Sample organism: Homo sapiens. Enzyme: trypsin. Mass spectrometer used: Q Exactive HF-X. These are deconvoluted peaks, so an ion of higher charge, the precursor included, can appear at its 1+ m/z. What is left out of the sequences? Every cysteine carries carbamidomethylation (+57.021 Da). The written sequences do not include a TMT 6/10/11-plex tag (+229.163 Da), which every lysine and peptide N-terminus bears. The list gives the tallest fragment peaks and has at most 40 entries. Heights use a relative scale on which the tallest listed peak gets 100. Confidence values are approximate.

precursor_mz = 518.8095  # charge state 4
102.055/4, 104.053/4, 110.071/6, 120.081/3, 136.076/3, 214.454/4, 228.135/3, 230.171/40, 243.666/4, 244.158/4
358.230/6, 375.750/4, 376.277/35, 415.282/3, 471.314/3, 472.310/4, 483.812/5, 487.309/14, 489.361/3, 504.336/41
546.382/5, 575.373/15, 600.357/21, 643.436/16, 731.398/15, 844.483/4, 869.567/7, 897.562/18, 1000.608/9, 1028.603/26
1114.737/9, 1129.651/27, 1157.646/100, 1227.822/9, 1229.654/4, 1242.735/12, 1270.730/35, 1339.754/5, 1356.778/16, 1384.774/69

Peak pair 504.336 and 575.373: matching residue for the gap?
The gap equals 71.037 and corresponds to alanine (A), which has a residue mass of 71.037.

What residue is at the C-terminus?
K, that is, lysine.

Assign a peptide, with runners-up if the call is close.
#1 YKFMELNLAQK (0.99)

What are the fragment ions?
376.277 [y(1)], 504.336 [y(2)], 575.373 [y(3)], 375.750 [b(2)(2+)], 897.562 [b(3)], 1028.603 [b(4)], 1157.646 [b(5)], 1270.730 [b(6)], 1384.774 [b(7)], 487.309 [y(2)-NH3], 244.158 [y(2)-NH3(2+)], 869.567 [a(3)], 1000.608 [a(4)], 1129.651 [a(5)], 1242.735 [a(6)], 1356.778 [a(7)], 228.135 [int LN], 102.055 [immonium E], 104.053 [immonium M], 120.081 [immonium F], 136.076 [immonium Y], 230.171 [whole tag]